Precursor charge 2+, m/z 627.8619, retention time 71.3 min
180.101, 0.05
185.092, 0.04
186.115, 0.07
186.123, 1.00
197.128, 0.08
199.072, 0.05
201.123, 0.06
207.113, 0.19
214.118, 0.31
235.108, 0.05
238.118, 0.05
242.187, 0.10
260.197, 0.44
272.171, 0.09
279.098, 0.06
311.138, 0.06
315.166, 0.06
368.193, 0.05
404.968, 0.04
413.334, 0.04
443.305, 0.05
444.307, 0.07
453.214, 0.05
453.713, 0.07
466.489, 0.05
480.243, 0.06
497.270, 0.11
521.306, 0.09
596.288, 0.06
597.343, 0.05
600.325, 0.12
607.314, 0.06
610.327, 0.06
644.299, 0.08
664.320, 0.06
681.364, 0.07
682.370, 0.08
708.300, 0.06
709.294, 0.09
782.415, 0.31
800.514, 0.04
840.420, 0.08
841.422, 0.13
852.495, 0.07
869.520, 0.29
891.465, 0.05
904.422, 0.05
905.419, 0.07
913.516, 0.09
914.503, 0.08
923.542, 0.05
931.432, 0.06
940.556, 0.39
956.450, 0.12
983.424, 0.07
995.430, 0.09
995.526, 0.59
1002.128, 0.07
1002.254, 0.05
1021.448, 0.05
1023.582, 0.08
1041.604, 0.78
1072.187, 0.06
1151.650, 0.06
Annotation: 260.197 [y2] | 869.520 [y8] | 940.556 [y9] | 1041.604 [y10] | 521.306 [y10^2] | 214.118 [b2] | 315.166 [b3] | 995.526 [b10] | 242.187 [y2-18] | 852.495 [y8-17] | 368.193 [b4-18] | 186.123 [a2] | 201.123 [internal VT]
Possible peptides:
* NVTAGARPIDLK	0.90
Mods: none
Molecular formula: C54H95N17O17
Calculated monoisotopic mass: 1253.7092 Da
Bonds covered: 4 of 11
Organism: Chlorobaculum tepidum
Order taken from the database: N1-V2, G5-D10, L11-K12

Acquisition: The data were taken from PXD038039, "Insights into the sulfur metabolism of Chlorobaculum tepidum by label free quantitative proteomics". Derived from Chlorobaculum tepidum TLS. Sample details: material: whole cell lysate; time: 20 hours post incubation. Enzyme used for proteolysis: trypsin. The peptide ions were fragmented by HCD.